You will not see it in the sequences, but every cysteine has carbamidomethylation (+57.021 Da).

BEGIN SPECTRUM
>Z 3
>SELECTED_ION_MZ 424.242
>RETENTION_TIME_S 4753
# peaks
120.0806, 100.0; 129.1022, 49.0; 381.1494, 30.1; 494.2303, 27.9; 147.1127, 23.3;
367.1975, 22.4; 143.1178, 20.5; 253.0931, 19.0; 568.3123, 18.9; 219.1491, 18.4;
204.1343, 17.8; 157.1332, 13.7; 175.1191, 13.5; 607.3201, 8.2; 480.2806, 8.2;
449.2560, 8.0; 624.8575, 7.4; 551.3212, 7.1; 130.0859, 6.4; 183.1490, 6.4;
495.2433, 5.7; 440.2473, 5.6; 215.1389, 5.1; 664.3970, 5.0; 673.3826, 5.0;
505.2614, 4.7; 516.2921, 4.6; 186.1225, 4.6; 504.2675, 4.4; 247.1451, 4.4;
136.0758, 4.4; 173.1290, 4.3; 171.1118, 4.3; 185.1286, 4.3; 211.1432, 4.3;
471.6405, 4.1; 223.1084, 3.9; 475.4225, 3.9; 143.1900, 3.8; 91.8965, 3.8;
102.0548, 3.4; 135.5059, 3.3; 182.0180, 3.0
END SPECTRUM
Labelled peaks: 129.1022 y1-H2O+, 130.0859 y1-NH3+, 136.0758 imm. Y, 147.1127 y1+, 186.1225 y2-H2O+, 204.1343 y2+, 253.0931 b2+, 367.1975 y3+, 381.1494 b3+, 480.2806 y4+, 494.2303 b4+, 551.3212 y5+, 607.3201 b5+, 664.3970 y6+
Potential peptides: {"DHQLLLAIYGK": 0.99}
Modified residues: none
Molecular formula: C59H95N15O16
Theoretical neutral mass: 1269.7081 Da
Backbone bonds with an ion: 9 of 10
Taxon: Homo sapiens
Order taken from the database: D1-H2

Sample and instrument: Sampled organism(s): Homo sapiens. Experimental condition: material: cultured cells; fraction: HILIC fraction 11. enzyme=trypsin. How were the ions fragmented? By HCD.